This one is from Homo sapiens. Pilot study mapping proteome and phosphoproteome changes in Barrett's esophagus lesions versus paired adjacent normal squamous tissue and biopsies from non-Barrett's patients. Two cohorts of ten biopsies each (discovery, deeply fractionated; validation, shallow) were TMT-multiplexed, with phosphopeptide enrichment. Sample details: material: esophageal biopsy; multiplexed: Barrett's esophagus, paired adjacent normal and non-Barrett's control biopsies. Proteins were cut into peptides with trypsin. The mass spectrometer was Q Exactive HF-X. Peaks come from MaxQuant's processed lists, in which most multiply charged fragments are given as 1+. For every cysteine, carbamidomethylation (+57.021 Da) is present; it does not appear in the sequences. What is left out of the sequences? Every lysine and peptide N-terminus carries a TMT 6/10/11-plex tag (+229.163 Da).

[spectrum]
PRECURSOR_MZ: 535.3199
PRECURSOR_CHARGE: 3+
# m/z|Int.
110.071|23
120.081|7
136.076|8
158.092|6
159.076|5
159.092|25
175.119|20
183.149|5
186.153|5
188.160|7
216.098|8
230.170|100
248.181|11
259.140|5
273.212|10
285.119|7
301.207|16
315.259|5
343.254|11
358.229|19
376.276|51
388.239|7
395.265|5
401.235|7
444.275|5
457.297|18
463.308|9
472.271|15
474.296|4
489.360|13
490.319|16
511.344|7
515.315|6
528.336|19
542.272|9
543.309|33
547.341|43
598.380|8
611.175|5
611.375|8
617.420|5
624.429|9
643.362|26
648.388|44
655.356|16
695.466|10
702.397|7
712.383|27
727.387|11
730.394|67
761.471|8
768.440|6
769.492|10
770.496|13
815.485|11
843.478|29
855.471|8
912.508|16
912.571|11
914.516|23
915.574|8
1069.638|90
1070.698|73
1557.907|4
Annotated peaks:
230.170,tag ion
730.394,b5
376.276,y1
648.388,y4
547.341,y3
843.478,b6
712.383,b5-H2O
643.362,b4
358.229,b1
528.336,b3
457.297,b2
490.319,y2
815.485,a6
761.471,y5
702.397,a5
Best hit: QVAN(deam)SIITGNK - 99%
Monoisotopic mass: 1602.9347 Da; Share of listed intensity explained: 43%; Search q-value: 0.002; Protein's organism: Homo sapiens; Observed mass: 1602.938 Da; Order taken from the database: none